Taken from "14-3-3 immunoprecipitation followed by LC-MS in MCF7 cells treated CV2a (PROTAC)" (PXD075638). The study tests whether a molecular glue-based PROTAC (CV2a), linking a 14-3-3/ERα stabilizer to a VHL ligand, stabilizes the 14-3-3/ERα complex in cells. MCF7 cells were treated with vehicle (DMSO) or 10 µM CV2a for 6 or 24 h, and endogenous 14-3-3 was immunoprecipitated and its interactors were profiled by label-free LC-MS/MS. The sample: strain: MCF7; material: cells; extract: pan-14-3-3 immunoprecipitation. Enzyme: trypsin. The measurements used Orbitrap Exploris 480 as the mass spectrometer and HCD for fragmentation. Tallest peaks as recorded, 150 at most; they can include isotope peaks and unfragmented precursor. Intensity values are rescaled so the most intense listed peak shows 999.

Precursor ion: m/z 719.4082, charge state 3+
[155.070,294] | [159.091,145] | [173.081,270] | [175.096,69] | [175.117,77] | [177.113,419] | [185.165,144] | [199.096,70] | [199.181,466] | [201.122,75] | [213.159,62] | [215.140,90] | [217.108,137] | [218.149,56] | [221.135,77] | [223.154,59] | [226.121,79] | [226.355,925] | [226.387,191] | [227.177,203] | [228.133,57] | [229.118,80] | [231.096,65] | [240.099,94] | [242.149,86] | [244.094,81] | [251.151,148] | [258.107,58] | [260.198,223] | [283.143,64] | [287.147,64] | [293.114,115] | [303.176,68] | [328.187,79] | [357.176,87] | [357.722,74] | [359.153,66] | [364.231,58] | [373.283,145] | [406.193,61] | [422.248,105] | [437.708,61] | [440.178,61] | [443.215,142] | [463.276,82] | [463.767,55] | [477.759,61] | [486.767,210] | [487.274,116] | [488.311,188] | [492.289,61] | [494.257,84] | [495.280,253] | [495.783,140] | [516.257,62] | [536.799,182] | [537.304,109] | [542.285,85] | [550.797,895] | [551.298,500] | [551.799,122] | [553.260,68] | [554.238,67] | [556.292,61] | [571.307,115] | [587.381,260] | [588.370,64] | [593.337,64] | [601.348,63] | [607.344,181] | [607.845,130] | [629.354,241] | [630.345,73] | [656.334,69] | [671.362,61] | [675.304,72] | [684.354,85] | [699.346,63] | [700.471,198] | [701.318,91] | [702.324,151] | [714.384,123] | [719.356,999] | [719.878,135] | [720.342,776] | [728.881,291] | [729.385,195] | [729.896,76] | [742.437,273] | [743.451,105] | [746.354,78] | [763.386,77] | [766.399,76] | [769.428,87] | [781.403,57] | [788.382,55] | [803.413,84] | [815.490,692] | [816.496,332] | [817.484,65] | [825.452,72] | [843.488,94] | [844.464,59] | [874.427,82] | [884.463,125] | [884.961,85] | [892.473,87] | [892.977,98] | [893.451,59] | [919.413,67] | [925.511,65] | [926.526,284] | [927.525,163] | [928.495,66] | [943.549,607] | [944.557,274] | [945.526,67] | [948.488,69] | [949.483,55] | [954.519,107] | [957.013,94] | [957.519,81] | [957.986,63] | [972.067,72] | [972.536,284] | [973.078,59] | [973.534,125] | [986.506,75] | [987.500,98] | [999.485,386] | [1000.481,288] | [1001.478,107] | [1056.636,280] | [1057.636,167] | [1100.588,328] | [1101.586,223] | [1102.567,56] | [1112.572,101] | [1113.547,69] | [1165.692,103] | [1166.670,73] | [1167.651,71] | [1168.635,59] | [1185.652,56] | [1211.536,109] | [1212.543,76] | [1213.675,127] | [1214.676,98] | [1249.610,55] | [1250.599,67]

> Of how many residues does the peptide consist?
18 residues.

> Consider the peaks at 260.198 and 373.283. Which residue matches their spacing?
With a residue mass of 113.084, leucine or isoleucine (L/I) matches the gap of 113.085.

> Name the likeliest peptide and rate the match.
LLQHHITEQLQDIVDILK - 0.99

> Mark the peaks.
185.165: int(IV-CO); 199.181: a2; 213.159: int(IV); 215.140: int(IT); 227.177: b2; 229.118: int(DI); 242.149: int(LQ); 244.094: int(QD); 251.151: int(HI); 260.198: y2; 328.187: int(DIV); 357.176: int(LQD); 373.283: y3; 422.248: b7++; 443.215: int(DIVD); 463.276: y8-H2O++; 463.767: y8-NH3++; 477.759: b8-H2O++; 486.767: b8++; 487.274: b8++ isotope; 488.311: y4; 492.289: b4; 542.285: b9-NH3++; 550.797: b9++; 551.298: b9++ isotope; 551.799: b9++ 2nd isotope; 587.381: y5; 607.344: b10++; 607.845: b10++ isotope; 629.354: b5; 700.471: y6; 728.881: b12++; 729.385: b12++ isotope; 742.437: b6; 815.490: y7; 816.496: y7 isotope; 843.488: b7; 892.473: b15++; 892.977: b15++ isotope; 926.526: y8-NH3; 927.525: y8-NH3 isotope; 943.549: y8; 944.557: y8 isotope; 954.519: b8-H2O; 957.013: y16-NH3++; 957.519: y16-NH3++ isotope; 972.536: b8; 973.534: b8 isotope; 1056.636: y9; 1057.636: y9 isotope; 1100.588: b9; 1101.586: b9 isotope; 1213.675: b10; 1214.676: b10 isotope